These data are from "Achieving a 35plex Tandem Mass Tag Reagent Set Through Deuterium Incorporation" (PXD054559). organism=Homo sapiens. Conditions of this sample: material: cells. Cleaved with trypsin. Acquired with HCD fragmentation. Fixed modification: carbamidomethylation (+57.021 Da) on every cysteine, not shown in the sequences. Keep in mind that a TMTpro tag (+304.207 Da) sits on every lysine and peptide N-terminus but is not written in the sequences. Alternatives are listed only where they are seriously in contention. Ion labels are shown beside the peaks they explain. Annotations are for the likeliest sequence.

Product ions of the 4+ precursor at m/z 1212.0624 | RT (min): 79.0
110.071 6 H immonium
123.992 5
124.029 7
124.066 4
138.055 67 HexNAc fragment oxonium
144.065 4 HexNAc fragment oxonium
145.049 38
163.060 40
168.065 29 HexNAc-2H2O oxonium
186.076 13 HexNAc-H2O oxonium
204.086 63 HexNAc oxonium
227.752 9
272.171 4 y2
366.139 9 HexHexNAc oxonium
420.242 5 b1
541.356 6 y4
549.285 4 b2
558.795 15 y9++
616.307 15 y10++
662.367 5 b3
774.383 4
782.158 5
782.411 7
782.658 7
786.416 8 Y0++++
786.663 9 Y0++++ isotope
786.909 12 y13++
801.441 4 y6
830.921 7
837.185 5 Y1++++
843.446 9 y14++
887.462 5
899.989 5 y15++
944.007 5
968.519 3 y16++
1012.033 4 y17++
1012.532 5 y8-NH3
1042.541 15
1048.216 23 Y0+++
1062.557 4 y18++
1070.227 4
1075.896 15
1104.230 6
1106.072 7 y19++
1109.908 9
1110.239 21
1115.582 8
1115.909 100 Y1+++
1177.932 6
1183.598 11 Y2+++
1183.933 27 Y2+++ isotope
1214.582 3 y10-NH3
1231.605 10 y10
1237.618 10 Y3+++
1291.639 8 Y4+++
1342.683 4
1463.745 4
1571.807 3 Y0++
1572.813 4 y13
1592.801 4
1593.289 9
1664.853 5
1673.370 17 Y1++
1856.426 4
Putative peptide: DEIGN[+1702.5813]VSTSHLLILDDSVEMEIRPR
P(correct): 0.90
Modified residues: an N-glycan of composition HexNAc2Hex8 on N5
Error: +1.9 ppm
Matched intensity: 68%
Bonds covered: 15 of 24
Source protein: Dolichyl-diphosphooligosaccharide--protein glycosyltransferase subunit 1 (RPN1, P04843)
Position in protein: 295-319
Organism: Homo sapiens
Precursor neutral mass: 4844.220 Da
Residues the ladder does not order: G4-V6, I13-D15, S17-E19, M20-E21, I22-R23, P24-R25